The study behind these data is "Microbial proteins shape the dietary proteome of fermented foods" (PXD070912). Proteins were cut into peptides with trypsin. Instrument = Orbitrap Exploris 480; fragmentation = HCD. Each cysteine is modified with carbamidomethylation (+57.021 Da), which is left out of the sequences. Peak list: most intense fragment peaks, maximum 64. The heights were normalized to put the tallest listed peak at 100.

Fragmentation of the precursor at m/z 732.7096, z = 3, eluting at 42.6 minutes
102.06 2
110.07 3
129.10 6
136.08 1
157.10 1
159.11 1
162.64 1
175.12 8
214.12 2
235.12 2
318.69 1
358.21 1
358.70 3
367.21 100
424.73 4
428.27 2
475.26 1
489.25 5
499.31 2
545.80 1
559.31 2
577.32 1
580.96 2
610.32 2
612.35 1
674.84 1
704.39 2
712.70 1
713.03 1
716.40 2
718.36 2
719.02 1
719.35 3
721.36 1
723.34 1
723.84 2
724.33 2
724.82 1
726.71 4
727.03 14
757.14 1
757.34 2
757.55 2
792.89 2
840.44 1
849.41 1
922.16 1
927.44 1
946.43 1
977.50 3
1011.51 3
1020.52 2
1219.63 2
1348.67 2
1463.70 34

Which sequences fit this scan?
1. VNLERPMHLEEDPHAPRR | very high

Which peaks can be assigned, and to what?
175.12 y1, 428.27 y3, 499.31 y4, 318.69 y5^2+, 367.21 y6^2+, 424.73 y7^2+, 792.89 y13^2+, 214.12 b2, 612.35 b5, 840.44 b7, 977.50 b8, 489.25 b8^2+, 545.80 b9^2+, 1219.63 b10, 610.32 b10^2+, 1348.67 b11, 674.84 b11^2+, 1463.70 b12, 849.41 b14^2+, 1011.51 b17^2+, 358.70 y6-17^2+, 723.34 b12-18^2+, 723.84 b12-17^2+, 726.71 prec-18^3+, 727.03 prec-17^3+, 235.12 int. PH, 559.31 int. PHAPR, 102.06 immonium E, 110.07 immonium H